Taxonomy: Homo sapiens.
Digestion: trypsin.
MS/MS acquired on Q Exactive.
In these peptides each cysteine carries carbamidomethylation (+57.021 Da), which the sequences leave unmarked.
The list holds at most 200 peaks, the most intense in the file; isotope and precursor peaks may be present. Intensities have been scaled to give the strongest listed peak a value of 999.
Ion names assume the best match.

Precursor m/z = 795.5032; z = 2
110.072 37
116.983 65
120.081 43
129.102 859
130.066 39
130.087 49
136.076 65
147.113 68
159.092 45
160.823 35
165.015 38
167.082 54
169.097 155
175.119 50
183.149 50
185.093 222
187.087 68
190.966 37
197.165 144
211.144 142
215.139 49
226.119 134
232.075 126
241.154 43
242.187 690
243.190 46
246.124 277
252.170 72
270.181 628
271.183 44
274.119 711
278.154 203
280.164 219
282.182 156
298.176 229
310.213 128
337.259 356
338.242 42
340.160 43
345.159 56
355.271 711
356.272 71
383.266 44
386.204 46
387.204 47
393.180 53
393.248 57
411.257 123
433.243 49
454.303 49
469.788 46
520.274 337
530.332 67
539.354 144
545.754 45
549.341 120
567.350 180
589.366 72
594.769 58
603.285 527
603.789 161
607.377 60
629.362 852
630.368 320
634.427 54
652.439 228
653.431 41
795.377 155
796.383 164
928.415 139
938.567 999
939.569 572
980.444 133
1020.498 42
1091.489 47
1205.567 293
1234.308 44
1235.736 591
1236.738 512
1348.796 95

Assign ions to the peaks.
147.113: y1+ +K
433.243: y4+ +SAQ
629.362: y6+ +PV
938.567: y9+ +PLV
469.788: y9++
1235.736: y12+ +PSI
242.187: b2+ +LK
355.271: b3+ +L
539.354: b5+ +PS
652.439: b6+ +I
129.102: y1-H2O+
130.087: y1-NH3+
337.259: b3-H2O+
338.242: b3-NH3+
634.427: b6-H2O+
280.164: int. LPS-H2O
298.176: int. LPS
310.213: int. PLV
386.204: int. VSAQ
411.257: int. LPSI
607.377: int. PSIPLV
243.190: b2+ M+1
356.272: b3+ M+1
630.368: y6+ M+1
939.569: y9+ M+1
1236.738: y12+ M+1

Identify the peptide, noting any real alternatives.
LKLPSIPLVPVSAQK
Conf.: 99%

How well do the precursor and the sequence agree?
Error in ppm: +0.1 (calculated m/z 795.5031).

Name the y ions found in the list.
y1, y4, y6, y9 and y12.